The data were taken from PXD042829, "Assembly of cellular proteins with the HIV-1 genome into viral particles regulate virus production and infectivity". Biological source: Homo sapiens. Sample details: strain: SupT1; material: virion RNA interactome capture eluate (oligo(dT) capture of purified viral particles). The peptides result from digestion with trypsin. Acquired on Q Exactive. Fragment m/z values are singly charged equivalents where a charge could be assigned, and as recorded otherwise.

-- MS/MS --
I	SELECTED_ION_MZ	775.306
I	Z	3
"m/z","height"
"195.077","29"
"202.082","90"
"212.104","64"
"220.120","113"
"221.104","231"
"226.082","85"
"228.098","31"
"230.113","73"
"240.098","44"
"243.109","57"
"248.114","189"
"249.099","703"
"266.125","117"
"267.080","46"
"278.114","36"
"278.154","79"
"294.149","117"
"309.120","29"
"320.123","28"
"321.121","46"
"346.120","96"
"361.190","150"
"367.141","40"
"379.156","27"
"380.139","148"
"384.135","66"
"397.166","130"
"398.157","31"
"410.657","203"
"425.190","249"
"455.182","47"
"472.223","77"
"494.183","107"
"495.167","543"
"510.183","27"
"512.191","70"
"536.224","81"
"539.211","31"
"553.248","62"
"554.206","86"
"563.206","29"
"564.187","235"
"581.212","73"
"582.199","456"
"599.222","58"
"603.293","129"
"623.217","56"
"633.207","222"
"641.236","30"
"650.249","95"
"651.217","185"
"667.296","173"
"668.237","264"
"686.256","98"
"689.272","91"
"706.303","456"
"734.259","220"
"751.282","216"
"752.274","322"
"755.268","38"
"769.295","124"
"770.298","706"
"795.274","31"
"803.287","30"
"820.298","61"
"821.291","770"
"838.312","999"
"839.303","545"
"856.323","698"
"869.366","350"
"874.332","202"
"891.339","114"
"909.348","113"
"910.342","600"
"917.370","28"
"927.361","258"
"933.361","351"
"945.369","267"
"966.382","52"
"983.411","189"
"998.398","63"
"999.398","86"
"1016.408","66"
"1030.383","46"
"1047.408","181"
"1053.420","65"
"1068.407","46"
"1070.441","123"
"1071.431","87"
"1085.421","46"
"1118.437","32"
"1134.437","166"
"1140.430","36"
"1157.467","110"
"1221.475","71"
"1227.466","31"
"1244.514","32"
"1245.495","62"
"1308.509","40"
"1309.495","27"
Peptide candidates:
1. QHMDSSTSAASSSNYCNQMM[Oxidation]K [55%]
2. QHMDSSTSAASSSNYCNQM[Oxidation]MK [40%]
The site of the modification is ambiguous.
Organism: Bos taurus | Neutral mass: 2322.896 Da
Fragment annotation (best match):
  294.15 y2
  425.19 y3
  553.25 y4
  667.30 y5
  770.30 y6
  933.36 y7
  1047.41 y8
  1134.44 y9
  1221.48 y10
  1308.51 y11
  769.30 y14^2
  266.13 b2
  397.17 b3
  512.19 b4
  599.22 b5
  686.26 b6
  874.33 b8
  945.37 b9
  1016.41 b10
  361.19 y3-CH4SO
  536.22 y4-NH3
  603.29 y5-CH4SO
  706.30 y6-CH4SO
  869.37 y7-CH4SO
  983.41 y8-CH4SO
  1030.38 y8-NH3
  1070.44 y9-CH4SO
  1157.47 y10-CH4SO
  248.11 b2-H2O
  249.10 b2-NH3
  379.16 b3-H2O
  380.14 b3-NH3
  494.18 b4-H2O
  495.17 b4-NH3
  581.21 b5-H2O
  582.20 b5-NH3
  668.24 b6-H2O
  856.32 b8-H2O
  927.36 b9-H2O
  998.40 b10-H2O
  999.40 b10-NH3
  1085.42 b11-H2O
  820.30 b16-H2O^2
  202.08 internal-SN
  212.10 internal-SAA-H2O
  230.11 internal-SAA
  243.11 internal-NQ
  267.08 internal-YC
  278.11 internal-NY
  346.12 internal-CNQ
  384.14 internal-HMD